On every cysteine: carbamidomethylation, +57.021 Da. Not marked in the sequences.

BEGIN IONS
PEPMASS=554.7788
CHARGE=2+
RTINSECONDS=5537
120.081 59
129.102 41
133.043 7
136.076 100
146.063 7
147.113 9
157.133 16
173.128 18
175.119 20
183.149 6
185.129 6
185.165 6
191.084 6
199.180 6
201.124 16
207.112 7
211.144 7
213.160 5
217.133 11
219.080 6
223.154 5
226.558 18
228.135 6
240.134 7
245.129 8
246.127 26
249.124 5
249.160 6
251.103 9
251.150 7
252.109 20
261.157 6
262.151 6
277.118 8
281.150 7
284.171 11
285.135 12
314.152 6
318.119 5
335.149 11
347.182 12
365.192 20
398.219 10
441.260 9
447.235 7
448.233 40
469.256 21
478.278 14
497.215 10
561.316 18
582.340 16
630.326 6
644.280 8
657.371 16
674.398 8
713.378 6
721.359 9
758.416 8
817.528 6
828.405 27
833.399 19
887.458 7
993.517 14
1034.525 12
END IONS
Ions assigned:
immonium F: 120.081
immonium Y: 136.076
a_2: 157.133
b_2: 185.129
y_2: 281.150
int LFH: 398.219
a_4: 441.260
b_4: 469.256
int HIMD: 497.215
b_5: 582.340
b_6: 713.378
b_7: 828.405
Candidates, best first:
#1 ALFHIMDYV: 70%
#2 other: 30%
Precursor neutral mass: 1107.543 Da

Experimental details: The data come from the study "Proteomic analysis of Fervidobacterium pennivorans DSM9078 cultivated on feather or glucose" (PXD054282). Sample source (organism): Fervidobacterium pennivorans DSM 9078. Sample conditions: strain: DSM 9078; genome: CP003260. Proteins were digested with trypsin. Note that the instrument was Orbitrap Exploris 480.